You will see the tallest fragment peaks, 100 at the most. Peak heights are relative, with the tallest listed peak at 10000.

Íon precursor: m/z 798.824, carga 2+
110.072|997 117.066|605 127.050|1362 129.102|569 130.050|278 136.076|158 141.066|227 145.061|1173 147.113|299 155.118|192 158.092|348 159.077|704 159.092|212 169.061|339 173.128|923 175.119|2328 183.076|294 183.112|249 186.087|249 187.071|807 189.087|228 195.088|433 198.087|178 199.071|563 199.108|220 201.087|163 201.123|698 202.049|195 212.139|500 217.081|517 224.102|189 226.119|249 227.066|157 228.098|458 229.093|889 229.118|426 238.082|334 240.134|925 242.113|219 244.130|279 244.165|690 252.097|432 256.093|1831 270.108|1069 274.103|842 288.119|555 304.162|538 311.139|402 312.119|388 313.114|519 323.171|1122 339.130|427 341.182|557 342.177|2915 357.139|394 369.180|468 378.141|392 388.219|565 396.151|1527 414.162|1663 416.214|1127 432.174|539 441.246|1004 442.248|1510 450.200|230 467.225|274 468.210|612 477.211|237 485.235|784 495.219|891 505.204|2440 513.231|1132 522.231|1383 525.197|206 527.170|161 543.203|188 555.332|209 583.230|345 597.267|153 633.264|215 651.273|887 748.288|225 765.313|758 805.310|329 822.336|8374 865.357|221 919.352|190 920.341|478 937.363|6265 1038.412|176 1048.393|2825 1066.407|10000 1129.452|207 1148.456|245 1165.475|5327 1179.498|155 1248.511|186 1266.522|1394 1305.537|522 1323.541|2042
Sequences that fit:
1) GSEGTVEDGNEW(diox)ER (90%)
Share of listed intensity explained: 70%
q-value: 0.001
Protein: Clathrin light chain (LOC118263369, A0A9R0CW50)
Location: 152-165
Organism: Spodoptera frugiperda
Precursor neutral mass: 1595.633 Da
Residues whose order the peaks leave open: G1-S2
Identified fragments:
mz,ion
175.119,y1
304.162,y2
522.231,y3
651.273,y4
765.313,y5
822.336,y6
937.363,y7
1066.407,y8
1165.475,y9
1266.522,y10
1323.541,y11
145.061,b2
274.103,b3
432.174,b5
158.092,y1-NH3
505.204,y3-NH3
633.264,y4-H2O
748.288,y5-NH3
805.310,y6-NH3
919.352,y7-H2O
920.341,y7-NH3
1048.393,y8-H2O
525.197,y8-NH3++
1148.456,y9-NH3
1248.511,y10-H2O
1305.537,y11-H2O
127.050,b2-H2O
256.093,b3-H2O
313.114,b4-H2O
414.162,b5-H2O
513.231,b6-H2O
117.066,a2
141.066,int(GT-H2O)
159.077,int(GT)
169.061,int(EG-H2O)
173.128,int(TV-CO)
183.112,int(TV-H2O)
187.071,int(EG)
189.087,int(SE-CO)
199.071,int(SE-H2O)
201.123,int(TV)
217.081,int(SE)
229.118,int(VE)
270.108,int(EGT-H2O)
288.119,int(EGT)
159.092,immonium W

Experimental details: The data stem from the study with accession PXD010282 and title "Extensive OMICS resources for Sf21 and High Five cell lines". The study's record names Spodoptera frugiperda and Trichoplusia ni. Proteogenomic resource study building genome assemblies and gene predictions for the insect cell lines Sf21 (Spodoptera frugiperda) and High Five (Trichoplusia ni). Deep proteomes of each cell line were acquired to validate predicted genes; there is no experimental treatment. Sample details: strain: Sf21; material: cells; extract: tryptic peptides, high pH reversed-phase prefractionated; method: MaxQuant Andromeda peak list, HCD FTMS. The digestion used trypsin. Note that fragments of known charge are reported as if singly charged.